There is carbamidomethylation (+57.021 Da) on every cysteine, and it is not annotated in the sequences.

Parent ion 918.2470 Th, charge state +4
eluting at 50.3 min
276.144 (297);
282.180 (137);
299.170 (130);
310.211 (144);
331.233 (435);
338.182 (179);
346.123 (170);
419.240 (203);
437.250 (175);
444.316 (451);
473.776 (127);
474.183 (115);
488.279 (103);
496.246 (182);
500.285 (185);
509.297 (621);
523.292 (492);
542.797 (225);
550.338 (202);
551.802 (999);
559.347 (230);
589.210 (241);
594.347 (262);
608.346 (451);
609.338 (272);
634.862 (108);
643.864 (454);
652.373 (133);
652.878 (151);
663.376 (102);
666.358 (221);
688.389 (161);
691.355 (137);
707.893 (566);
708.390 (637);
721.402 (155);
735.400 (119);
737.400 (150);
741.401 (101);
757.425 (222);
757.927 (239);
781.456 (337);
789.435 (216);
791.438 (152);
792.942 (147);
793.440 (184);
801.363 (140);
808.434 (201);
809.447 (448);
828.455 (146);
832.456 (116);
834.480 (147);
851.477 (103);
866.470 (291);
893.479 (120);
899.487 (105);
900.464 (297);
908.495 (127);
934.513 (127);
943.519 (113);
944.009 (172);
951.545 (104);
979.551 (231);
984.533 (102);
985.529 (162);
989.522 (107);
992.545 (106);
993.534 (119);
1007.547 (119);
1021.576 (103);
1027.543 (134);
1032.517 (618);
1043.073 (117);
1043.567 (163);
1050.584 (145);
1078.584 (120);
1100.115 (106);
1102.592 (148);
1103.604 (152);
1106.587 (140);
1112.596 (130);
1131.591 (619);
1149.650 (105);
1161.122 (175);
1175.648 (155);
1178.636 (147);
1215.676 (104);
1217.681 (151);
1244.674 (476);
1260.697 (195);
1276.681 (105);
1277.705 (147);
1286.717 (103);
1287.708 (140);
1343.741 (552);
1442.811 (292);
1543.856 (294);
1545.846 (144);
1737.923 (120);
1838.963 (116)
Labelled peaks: nothing assigned
Possible peptides: none found
Measured neutral mass: 3668.959 Da

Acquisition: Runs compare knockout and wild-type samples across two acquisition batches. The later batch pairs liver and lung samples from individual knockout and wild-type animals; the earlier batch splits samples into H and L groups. Digestion was done with trypsin. Precursors were fragmented using HCD.